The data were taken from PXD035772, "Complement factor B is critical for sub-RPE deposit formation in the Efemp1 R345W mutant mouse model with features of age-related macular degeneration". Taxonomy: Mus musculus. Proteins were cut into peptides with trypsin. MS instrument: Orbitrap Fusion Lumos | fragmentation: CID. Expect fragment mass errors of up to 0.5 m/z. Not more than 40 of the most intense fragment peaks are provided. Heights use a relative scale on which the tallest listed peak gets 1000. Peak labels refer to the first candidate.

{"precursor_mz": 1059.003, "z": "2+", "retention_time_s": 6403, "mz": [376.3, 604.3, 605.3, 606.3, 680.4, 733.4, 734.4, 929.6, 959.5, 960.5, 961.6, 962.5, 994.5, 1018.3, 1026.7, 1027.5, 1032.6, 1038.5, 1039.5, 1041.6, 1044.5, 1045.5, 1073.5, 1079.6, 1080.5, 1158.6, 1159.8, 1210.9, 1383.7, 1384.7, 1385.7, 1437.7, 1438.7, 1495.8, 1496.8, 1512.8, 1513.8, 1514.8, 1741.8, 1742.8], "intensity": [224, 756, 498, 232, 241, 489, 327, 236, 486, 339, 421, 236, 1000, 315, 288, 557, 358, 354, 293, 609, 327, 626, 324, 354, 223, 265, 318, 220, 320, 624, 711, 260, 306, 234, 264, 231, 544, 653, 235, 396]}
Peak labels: -
Peptide call: no confident match
Precursor neutral mass: 2115.991 Da